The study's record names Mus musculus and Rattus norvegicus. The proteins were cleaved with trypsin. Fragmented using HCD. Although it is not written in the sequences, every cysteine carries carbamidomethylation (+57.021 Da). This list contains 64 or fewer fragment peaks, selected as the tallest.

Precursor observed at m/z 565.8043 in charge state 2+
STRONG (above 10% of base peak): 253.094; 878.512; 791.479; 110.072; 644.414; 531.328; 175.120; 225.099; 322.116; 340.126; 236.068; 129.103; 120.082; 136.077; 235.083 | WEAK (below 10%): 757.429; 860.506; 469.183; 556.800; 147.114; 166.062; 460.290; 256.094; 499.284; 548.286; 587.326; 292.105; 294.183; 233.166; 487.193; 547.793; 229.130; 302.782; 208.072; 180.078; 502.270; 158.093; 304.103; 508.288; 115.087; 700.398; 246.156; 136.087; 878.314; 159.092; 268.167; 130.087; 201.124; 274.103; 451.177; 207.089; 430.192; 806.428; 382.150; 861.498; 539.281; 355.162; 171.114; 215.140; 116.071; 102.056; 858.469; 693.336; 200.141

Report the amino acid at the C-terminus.
That is arginine (R).

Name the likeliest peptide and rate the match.
DHSFIATIAR - confident, 99%

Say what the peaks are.
110.072 (H immonium), 120.082 (F immonium), 158.093 (y1-NH3), 175.120 (y1), 215.140 (internal TI), 225.099 (a2), 229.130 (y2-NH3), 235.083 (b2-H2O), 246.156 (y2), 253.094 (b2), 322.116 (b3-H2O), 340.126 (b3), 460.290 (y4), 469.183 (b4-H2O), 487.193 (b4), 499.284 (y9-H2O^2), 508.288 (y9^2), 531.328 (y5), 556.800 (precursor-H2O^2), 644.414 (y6), 791.479 (y7), 860.506 (y8-H2O), 878.512 (y8)